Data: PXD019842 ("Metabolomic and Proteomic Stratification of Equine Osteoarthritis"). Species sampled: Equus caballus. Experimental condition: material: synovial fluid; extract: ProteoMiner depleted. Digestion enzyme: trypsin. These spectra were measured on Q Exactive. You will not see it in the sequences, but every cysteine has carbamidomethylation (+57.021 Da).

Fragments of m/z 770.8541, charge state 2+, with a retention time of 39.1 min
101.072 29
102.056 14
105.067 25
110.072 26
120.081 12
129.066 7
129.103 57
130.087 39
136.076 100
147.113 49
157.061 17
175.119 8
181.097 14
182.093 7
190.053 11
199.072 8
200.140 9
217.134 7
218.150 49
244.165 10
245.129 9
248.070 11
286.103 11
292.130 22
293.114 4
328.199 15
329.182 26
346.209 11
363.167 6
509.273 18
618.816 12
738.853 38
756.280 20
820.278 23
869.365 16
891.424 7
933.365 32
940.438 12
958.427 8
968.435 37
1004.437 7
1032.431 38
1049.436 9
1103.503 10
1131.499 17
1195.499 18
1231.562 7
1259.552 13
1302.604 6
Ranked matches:
1) (+42.01)-M(+15.99)DDREDLVYQAK | 0.99
Modified residues: acetylation on the N-terminus and oxidation on M1
Molecular formula: C64H101N17O25S
Error: +4.0 ppm
Bond coverage: 8 of 11
Protein's organism: Equus caballus
Measured neutral mass: 1539.694 Da
Peak labels: [(136.076, "Y immonium"), (129.103, "y1-H2O"), (147.113, "y1"), (218.150, "y2"), (130.087, "y1-NH3"), (738.853, "precursor-CH4SO(2+)"), (1032.431, "b8"), (968.435, "b8-CH4SO"), (933.365, "b7"), (101.072, "Q immonium"), (329.182, "y3-NH3"), (820.278, "b6"), (292.130, "int. YQ"), (756.280, "b6-CH4SO"), (509.273, "y4"), (1195.499, "b9"), (1131.499, "b9-CH4SO"), (869.365, "b7-CH4SO"), (328.199, "y3-H2O"), (102.056, "E immonium"), (1259.552, "b10-CH4SO"), (618.816, "y10(2+)"), (346.209, "y3"), (190.053, "b1"), (200.140, "y2-H2O"), (1004.437, "a8"), (363.167, "int. YQA")]